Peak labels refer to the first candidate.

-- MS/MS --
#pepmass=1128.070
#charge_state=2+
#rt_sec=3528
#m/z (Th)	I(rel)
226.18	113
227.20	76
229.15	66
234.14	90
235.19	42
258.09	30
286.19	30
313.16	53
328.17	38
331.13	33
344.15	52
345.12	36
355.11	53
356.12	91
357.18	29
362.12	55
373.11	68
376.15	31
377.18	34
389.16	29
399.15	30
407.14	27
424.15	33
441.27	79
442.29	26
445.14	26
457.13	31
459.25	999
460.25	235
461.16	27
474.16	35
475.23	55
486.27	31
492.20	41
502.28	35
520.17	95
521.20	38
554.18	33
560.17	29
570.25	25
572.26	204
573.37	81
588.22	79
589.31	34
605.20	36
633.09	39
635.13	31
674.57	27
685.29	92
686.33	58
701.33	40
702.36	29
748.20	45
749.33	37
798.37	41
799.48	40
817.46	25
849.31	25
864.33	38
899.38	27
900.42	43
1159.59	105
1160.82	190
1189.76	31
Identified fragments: 229.15 is b2; 234.14 is y2; 344.15 is y3-H2O; 362.12 is y3; 376.15 is b3; 441.27 is y4-H2O; 445.14 is b4-H2O; 459.25 is y4; 460.25 is y4 13C; 492.20 is a5; 502.28 is b5-H2O; 520.17 is b5; 521.20 is b5 13C; 554.18 is y5-H2O; 572.26 is y5; 573.37 is y5 13C; 605.20 is a6; 685.29 is y6; 748.20 is b7; 798.37 is y7; 849.31 is b8; 899.38 is y8; 1159.59 is y10
Assignment: LDFSGLDTSC(+57.02)PYTLLLPQSK
Match probability: 99%
Other contenders: none
PTMs: carbamidomethylation on C10; Theoretical neutral mass: 2254.1191 Da; Measured neutral mass: 2254.125 Da

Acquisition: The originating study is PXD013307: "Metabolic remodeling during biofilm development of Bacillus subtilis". The sample analysed here came from Bacillus subtilis subsp. subtilis NCIB 3610 = ATCC 6051 = DSM 10. Recorded for this sample: strain: NCIB 3610; material: pellicle biofilm cells; time: 28 h. The enzyme used for digestion was trypsin. The fragmentation method was HCD. MS2 resolution: low (0.5 m/z tolerance).